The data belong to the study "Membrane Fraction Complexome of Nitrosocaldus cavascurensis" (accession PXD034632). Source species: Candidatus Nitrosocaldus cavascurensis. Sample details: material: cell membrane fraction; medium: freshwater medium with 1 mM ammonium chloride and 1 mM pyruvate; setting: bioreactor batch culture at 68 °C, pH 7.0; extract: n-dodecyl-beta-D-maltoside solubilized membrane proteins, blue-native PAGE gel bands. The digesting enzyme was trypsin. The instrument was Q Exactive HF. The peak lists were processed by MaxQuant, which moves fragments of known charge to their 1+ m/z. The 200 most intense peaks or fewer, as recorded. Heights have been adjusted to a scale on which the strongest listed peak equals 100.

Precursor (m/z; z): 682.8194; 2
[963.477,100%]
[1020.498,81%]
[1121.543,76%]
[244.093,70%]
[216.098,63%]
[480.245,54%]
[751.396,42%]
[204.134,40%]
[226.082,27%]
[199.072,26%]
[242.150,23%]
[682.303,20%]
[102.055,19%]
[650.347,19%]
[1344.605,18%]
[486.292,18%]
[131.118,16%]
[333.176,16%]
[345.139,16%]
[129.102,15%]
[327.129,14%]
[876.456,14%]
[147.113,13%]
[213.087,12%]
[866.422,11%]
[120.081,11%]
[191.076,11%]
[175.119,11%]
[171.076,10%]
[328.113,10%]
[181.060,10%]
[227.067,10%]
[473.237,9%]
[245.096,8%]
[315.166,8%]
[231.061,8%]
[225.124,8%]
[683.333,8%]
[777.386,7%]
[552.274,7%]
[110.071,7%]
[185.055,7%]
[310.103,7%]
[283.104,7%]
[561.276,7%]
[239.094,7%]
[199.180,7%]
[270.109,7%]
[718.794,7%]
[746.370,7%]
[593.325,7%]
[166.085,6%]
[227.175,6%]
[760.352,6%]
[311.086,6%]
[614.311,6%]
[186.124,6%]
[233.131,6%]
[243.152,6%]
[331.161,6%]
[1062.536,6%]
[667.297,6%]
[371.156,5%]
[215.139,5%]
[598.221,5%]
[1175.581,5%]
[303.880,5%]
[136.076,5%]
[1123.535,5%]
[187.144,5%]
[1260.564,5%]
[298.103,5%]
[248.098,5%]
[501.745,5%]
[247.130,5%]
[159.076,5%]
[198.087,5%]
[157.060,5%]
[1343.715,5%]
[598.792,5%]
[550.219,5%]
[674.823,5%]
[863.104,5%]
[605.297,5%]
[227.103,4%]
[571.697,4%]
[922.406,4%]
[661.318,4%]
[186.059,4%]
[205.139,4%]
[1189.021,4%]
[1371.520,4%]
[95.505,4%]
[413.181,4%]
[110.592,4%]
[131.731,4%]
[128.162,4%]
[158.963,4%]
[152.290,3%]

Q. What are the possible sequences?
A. NETGPDTGIFEGK
Match confidence: confident, 99%
Other possibilities: none in contention

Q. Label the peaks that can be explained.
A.
y1	147.113
y2	204.134
y3	333.176
y4	480.245
y5	593.325
y6	650.347
y7	751.396
y8	866.422
y9	963.477
y10	1020.498
y11	1121.543
y11^2	561.276
b2	244.093
b3	345.139
y1-18	129.102
y2-18	186.124
y3-18	315.166
y9-18^2	473.237
y10-18^2	501.745
y11-18^2	552.274
b2-18	226.082
b2-17	227.067
b3-18	327.129
b3-17	328.113
a2	216.098
internal-TG	159.076
internal-PD	213.087
internal-GPD	270.109
internal-TGPD	371.156
immonium E	102.055
immonium F	120.081
y2+i	205.139
b2+i	245.096

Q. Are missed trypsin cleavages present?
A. No, none.

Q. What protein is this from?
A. Putative Surface associated S-layer protein (NCAV_0187, A0A2K5AP30), residues 934 to 946.

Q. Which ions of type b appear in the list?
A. b2 and b3.

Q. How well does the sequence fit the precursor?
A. Taking 682.8201 as the calculated m/z, the error equals -1.0 ppm.